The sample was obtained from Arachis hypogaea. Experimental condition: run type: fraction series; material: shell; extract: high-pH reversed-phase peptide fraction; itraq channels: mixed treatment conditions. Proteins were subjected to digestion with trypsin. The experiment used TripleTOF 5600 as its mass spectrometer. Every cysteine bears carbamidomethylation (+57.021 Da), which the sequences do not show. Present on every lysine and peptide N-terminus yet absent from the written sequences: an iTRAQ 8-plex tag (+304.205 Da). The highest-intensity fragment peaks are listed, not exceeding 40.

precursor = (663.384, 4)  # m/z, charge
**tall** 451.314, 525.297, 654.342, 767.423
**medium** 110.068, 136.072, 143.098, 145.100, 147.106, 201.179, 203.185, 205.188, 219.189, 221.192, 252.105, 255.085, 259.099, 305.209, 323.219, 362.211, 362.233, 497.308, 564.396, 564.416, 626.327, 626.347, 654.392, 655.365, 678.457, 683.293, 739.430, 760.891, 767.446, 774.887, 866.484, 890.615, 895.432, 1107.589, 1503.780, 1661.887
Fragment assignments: 451.314: y1 | 564.396: y2 | 678.457: y3 | 890.615: y5 | 362.233: b1 | 525.297: b2 | 654.342: b3 | 767.423: b4 | 866.484: b5 | 774.887: b12++ | 497.308: a2 | 626.347: a3 | 739.430: a4
Candidates, best first:
1. GYELVSGGTENHLVLVNLK (prob. 0.99)
PTMs: only the fixed ones; Calculated monoisotopic mass: 2649.4951 Da; Observed mass: 2649.507 Da; Residues whose order the peaks leave open: S6-H12, L13-V14, L15-V16